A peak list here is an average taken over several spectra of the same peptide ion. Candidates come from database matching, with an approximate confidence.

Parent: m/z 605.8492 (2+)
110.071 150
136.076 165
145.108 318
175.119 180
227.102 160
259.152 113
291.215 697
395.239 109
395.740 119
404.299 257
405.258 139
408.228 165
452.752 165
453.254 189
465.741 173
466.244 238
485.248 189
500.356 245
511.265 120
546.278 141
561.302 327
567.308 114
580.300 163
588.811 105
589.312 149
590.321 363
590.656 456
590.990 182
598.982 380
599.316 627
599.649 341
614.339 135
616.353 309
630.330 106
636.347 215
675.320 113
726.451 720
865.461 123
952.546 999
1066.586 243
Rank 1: [iTRAQ4plex]-NPEPELLVR (0.99)
Mods: an iTRAQ 4-plex tag on the N-terminus | Formula: C51[13C]3H91N14[15N]O16 | Share of listed intensity explained: 27%
Peak assignments: 175.119 (y1), 500.356 (y4), 726.451 (y6), 952.546 (y8), 259.152 (b1), 485.248 (b3), 145.108 (whole tag)

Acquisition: Derived from Plasmodium falciparum. Dissociation method: HCD.